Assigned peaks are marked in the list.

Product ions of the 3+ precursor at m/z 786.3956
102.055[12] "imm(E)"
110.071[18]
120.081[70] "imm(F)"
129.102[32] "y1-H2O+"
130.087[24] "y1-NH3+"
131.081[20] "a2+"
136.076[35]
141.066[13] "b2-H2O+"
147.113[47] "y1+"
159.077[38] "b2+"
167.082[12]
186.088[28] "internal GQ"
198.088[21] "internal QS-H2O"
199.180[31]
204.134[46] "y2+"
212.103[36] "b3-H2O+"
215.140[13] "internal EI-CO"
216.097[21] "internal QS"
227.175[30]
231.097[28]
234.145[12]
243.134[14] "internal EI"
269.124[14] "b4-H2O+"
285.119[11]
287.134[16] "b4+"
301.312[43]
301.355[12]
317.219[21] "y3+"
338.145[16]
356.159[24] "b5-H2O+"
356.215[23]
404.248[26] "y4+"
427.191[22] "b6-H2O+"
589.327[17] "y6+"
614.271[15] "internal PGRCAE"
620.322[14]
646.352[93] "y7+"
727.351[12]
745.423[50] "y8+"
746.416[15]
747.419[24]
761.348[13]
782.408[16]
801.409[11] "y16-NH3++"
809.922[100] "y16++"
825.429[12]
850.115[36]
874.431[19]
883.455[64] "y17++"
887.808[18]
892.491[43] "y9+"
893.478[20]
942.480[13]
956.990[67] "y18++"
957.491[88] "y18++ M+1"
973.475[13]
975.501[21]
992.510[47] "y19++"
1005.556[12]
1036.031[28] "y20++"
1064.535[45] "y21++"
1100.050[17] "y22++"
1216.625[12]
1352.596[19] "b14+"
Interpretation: ASAGSAFFPGRCAEIFVGGQSIGK
Estimated confidence: secure, 99%
Not ruled out: none found
PTMs: none | Chemical formula: C105H161N29O31S | Calculated monoisotopic mass: 2356.1634 Da | Mass error: +0.7 ppm | Intensity explained: 70% | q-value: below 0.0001 | Observed mass: 2356.165 Da | Stretches of unproven order: A1-S2, P9-E14, G19-Q20

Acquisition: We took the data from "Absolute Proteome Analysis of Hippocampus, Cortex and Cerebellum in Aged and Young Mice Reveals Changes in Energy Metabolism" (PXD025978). Taxon: Mus musculus. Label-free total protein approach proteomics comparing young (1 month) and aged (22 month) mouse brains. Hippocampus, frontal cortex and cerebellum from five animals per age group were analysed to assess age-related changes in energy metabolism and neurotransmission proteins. Conditions of this sample: strain: C57BL/10J; extract: SDS lysate, MED FASP LysC and trypsin digest. The digest was prepared with trypsin. MS instrument: Q Exactive HF | fragmentation: HCD.